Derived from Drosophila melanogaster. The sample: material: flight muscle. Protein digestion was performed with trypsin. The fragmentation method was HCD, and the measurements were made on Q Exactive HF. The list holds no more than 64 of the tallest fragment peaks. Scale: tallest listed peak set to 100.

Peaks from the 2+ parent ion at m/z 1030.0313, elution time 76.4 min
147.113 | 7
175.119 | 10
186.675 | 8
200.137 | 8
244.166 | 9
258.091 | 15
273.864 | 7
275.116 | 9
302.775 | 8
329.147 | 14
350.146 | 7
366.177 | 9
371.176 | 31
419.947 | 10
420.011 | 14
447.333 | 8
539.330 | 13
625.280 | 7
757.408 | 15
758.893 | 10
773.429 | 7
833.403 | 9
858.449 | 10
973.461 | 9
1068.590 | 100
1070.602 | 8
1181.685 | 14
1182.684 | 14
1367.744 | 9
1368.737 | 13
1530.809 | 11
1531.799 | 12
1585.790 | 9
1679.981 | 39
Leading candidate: GTPC(+57.02)IYWLPLTPEAIAEK (90%)
PTMs: carbamidomethylation on C4 | Molecular formula: C96H147N21O27S | Precursor mass error: -0.8 ppm | Protein match: Acinus, isoform A (Acn, Q9VJ12) | Protein positions: 666-683 | Protein's organism: Drosophila melanogaster | Observed mass: 2058.048 Da
Peak identities:
1068.590,y10
371.176,internal PC(+57.02)I
757.408,y7
1182.684,y11 isotope
1181.685,y11
1368.737,y12 isotope
1530.809,y13
858.449,y8
1367.744,y12
973.461,b8-H2O
833.403,internal PC(+57.02)IYWL
147.113,y1